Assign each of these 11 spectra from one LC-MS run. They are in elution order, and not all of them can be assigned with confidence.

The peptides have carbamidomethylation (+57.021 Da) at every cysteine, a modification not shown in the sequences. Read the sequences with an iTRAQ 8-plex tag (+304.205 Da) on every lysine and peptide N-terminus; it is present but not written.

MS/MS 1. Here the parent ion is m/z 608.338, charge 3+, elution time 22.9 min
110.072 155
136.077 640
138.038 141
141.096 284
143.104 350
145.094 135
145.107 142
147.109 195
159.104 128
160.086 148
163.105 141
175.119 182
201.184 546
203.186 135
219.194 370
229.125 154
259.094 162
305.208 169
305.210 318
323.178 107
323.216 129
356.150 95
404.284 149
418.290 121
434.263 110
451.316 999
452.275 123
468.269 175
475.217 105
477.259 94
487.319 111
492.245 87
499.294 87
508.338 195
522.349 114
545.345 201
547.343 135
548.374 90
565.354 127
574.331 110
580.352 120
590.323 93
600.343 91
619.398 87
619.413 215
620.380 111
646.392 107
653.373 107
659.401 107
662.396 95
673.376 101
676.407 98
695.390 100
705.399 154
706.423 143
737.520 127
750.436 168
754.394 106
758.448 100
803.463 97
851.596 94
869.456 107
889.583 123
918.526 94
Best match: no peptide assigned

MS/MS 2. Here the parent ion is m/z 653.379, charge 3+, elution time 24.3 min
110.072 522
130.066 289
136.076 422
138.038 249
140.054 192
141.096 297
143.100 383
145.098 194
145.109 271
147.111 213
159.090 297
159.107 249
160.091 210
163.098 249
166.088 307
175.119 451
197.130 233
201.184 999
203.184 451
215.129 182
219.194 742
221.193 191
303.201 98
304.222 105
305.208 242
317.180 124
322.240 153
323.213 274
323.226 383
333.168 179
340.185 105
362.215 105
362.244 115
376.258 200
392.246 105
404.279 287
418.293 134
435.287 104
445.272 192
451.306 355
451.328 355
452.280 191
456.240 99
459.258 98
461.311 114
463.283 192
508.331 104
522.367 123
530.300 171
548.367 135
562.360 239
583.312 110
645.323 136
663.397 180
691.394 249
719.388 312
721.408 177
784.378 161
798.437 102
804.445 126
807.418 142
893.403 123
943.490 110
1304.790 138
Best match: none found

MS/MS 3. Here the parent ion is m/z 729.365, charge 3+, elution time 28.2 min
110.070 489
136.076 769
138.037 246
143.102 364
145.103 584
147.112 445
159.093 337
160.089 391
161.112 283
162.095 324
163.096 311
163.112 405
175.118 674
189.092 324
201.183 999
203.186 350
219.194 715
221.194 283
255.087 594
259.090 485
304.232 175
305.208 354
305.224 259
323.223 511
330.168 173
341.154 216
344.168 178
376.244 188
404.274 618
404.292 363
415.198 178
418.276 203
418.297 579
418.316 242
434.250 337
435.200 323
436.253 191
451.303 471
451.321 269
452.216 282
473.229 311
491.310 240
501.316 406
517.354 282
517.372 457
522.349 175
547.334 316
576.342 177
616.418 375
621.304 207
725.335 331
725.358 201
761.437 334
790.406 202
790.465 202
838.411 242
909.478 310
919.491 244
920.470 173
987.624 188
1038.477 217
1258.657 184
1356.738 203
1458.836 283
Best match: IEQDETQEAISWYNR, weak
Ion assignments:
110.070 489 ?
136.076 769 imm Y
138.037 246 ?
143.102 364 ?
145.103 584 ?
147.112 445 ?
159.093 337 imm W
160.089 391 ?
161.112 283 ?
162.095 324 ?
163.096 311 ?
163.112 405 ?
175.118 674 y1
189.092 324 ?
201.183 999 ?
203.186 350 ?
219.194 715 ?
221.194 283 ?
255.087 594 ?
259.090 485 ?
304.232 175 ?
305.208 354 ?
305.224 259 ?
323.223 511 ?
330.168 173 ?
341.154 216 ?
344.168 178 ?
376.244 188 ?
404.274 618 ?
404.292 363 ?
415.198 178 ?
418.276 203 ?
418.297 579 b1
418.316 242 ?
434.250 337 ?
435.200 323 y3-17
436.253 191 ?
451.303 471 ?
451.321 269 ?
452.216 282 ?
473.229 311 ?
491.310 240 ?
501.316 406 ?
517.354 282 ?
517.372 457 ?
522.349 175 ?
547.334 316 b2
576.342 177 ?
616.418 375 ?
621.304 207 ?
725.335 331 y5
725.358 201 ?
761.437 334 ?
790.406 202 ?
790.465 202 ?
838.411 242 y6
909.478 310 ?
919.491 244 ?
920.470 173 ?
987.624 188 ?
1038.477 217 ?
1258.657 184 ?
1356.738 203 ?
1458.836 283 ?

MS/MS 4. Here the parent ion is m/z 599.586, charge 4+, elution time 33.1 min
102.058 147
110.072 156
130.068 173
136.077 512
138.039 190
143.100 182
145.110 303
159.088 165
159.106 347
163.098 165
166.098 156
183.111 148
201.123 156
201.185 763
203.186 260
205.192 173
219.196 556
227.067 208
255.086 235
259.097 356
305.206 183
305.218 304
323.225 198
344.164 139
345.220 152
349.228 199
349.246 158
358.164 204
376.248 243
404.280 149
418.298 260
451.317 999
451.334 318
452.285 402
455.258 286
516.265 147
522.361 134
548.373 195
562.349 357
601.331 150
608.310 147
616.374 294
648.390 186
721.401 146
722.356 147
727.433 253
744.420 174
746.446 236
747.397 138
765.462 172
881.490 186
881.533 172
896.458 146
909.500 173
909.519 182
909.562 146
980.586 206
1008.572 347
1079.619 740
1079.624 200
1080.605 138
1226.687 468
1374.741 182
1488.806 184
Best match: RGEVYVAFFNLSEQK, moderate
Ion assignments:
102.058 147 ?
110.072 156 ?
130.068 173 ?
136.077 512 imm Y
138.039 190 ?
143.100 182 ?
145.110 303 ?
159.088 165 ?
159.106 347 ?
163.098 165 ?
166.098 156 ?
183.111 148 ?
201.123 156 ?
201.185 763 ?
203.186 260 ?
205.192 173 ?
219.196 556 ?
227.067 208 ?
255.086 235 ?
259.097 356 ?
305.206 183 ?
305.218 304 ?
323.225 198 ?
344.164 139 ?
345.220 152 ?
349.228 199 ?
349.246 158 ?
358.164 204 ?
376.248 243 ?
404.280 149 ?
418.298 260 ?
451.317 999 y1
451.334 318 ?
452.285 402 ?
455.258 286 b5^2
516.265 147 ?
522.361 134 ?
548.373 195 ?
562.349 357 y2-17
601.331 150 ?
608.310 147 ?
616.374 294 ?
648.390 186 ?
721.401 146 ?
722.356 147 ?
727.433 253 ?
744.420 174 ?
746.446 236 b4
747.397 138 ?
765.462 172 ?
881.490 186 ?
881.533 172 ?
896.458 146 ?
909.500 173 ?
909.519 182 b5
909.562 146 ?
980.586 206 a6
1008.572 347 b6
1079.619 740 b7
1079.624 200 ?
1080.605 138 ?
1226.687 468 b8
1374.741 182 ?
1488.806 184 ?

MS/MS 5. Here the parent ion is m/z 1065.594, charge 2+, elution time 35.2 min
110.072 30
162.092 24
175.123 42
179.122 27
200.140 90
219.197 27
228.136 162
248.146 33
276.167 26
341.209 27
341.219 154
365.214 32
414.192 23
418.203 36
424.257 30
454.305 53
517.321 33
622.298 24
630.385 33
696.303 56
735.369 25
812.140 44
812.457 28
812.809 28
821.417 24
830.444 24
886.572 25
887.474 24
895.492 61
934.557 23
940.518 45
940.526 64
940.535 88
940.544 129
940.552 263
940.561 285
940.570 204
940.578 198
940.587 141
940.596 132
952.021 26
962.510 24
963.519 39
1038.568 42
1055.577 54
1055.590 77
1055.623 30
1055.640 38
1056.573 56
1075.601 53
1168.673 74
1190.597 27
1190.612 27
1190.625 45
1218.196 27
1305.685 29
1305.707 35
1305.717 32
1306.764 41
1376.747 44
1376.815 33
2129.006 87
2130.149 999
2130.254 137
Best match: no confident match

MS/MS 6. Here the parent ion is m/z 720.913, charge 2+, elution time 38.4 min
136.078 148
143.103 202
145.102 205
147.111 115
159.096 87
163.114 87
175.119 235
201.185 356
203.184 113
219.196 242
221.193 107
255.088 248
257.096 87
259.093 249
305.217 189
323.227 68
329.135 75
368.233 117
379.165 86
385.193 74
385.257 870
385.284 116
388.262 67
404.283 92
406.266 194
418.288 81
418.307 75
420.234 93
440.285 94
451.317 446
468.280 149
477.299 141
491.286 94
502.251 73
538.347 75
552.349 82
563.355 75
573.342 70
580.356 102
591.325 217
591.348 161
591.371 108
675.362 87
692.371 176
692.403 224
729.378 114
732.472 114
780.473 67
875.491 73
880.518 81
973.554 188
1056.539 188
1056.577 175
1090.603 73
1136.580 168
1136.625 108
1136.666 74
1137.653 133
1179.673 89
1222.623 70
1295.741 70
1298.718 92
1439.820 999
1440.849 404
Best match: no reliable match

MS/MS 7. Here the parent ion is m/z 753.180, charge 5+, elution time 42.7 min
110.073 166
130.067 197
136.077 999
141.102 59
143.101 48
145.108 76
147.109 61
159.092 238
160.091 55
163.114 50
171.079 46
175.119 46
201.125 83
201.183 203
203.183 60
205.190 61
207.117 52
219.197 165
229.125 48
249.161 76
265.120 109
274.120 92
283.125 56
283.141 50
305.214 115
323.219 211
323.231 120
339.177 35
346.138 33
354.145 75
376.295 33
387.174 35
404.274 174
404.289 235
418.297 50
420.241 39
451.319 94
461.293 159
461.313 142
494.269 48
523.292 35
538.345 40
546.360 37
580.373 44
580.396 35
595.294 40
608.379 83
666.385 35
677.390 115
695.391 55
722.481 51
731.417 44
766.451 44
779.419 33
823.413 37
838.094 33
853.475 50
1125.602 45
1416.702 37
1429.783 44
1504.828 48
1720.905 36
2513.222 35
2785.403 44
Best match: no peptide assigned

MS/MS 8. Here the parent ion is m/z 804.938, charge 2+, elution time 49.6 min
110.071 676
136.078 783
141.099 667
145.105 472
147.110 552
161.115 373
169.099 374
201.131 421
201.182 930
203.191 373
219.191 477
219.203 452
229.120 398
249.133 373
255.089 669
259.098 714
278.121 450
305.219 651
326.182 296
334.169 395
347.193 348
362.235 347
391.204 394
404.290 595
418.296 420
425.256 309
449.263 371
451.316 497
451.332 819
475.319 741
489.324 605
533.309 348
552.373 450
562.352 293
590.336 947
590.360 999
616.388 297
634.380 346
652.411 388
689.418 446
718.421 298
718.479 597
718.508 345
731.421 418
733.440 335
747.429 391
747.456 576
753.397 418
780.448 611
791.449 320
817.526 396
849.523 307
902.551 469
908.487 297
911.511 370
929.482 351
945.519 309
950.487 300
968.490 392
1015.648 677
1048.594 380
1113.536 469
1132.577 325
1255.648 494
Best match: no peptide assigned

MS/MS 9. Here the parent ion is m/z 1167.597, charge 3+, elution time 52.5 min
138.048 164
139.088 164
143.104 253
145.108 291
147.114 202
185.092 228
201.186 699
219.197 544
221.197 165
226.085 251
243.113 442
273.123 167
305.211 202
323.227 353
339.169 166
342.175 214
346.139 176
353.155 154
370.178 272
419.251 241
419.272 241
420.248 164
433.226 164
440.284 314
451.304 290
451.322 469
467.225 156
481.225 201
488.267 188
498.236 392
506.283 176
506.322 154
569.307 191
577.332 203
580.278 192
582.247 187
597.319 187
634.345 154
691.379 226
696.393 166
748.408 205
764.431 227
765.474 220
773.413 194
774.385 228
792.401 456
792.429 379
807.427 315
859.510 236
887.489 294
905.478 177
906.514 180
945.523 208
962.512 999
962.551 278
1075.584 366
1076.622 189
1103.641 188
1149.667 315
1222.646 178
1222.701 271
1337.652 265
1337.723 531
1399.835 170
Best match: unknown

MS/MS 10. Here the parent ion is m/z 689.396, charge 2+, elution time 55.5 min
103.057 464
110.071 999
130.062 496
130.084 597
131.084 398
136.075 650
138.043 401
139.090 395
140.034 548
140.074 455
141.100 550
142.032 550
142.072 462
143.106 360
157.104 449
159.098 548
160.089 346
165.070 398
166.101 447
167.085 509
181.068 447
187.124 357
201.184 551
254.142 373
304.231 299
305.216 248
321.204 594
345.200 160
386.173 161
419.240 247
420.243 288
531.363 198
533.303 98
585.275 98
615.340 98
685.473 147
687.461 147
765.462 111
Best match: unidentified

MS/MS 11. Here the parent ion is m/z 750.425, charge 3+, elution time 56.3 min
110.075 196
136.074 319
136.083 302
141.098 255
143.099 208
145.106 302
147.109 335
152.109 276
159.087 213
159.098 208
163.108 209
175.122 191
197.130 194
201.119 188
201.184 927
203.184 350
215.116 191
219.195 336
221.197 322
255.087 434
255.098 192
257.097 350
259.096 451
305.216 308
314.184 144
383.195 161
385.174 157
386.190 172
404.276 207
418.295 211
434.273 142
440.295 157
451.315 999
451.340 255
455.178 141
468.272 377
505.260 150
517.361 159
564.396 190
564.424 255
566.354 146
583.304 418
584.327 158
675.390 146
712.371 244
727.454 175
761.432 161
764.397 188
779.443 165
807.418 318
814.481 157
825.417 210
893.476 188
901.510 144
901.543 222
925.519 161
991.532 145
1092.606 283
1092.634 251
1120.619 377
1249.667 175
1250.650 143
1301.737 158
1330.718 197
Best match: no confident match

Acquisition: Sample origin: Arachis hypogaea. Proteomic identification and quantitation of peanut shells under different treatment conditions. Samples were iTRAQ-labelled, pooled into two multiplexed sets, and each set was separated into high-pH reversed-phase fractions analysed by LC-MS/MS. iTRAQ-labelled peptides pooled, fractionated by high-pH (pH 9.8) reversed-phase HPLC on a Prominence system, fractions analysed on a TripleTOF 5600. Conditions of this sample: run type: fraction series; material: shell; extract: high-pH reversed-phase peptide fraction; itraq channels: mixed treatment conditions. Proteins were cut into peptides with trypsin. Acquisition instrument: TripleTOF 5600.